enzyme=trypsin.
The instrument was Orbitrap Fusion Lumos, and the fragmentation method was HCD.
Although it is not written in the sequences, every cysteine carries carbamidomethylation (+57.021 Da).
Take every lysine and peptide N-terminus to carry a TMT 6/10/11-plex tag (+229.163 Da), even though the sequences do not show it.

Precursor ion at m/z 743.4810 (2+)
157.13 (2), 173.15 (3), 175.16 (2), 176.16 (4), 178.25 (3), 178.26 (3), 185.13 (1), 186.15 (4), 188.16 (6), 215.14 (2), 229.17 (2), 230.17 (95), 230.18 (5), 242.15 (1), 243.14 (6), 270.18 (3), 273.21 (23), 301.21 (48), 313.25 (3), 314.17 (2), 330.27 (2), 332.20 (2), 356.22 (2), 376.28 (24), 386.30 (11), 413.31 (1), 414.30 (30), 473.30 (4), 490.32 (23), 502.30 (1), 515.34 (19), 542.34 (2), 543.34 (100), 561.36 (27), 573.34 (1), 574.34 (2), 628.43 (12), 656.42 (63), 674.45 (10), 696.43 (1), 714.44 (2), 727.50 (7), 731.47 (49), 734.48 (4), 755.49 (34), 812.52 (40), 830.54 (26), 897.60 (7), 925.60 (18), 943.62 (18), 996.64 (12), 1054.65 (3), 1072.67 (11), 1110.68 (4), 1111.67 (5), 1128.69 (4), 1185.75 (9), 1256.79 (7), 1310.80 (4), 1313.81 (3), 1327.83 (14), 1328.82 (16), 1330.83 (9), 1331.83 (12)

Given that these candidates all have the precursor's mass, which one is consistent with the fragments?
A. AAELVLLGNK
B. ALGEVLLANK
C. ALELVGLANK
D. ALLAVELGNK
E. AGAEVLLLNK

Answer: C

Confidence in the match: almost certain, 99%
Annotation:
b3: 543.34
cleaved tag: 230.17
b4: 656.42
y5: 731.47
b1: 301.21
b6: 812.52
b5: 755.49
b2: 414.30
y3: 561.36
y6: 830.54
y1: 376.28
a1: 273.21
y2: 490.32
a3: 515.34
b7: 925.60
y7: 943.62
a4: 628.43
b8: 996.64
y8: 1072.67
a2: 386.30
y4: 674.45
y9: 1185.75
a5: 727.50
a7: 897.60
LE internal: 243.14
b9: 1110.68
y2-NH3: 473.30
parent-H2O(2+): 734.48
y8-H2O: 1054.65
LVG internal: 270.18
LE-CO internal: 215.14
y5-NH3: 714.44
LEL internal: 356.22
LA-CO internal: 157.13
GLA internal: 242.15
LA internal: 185.13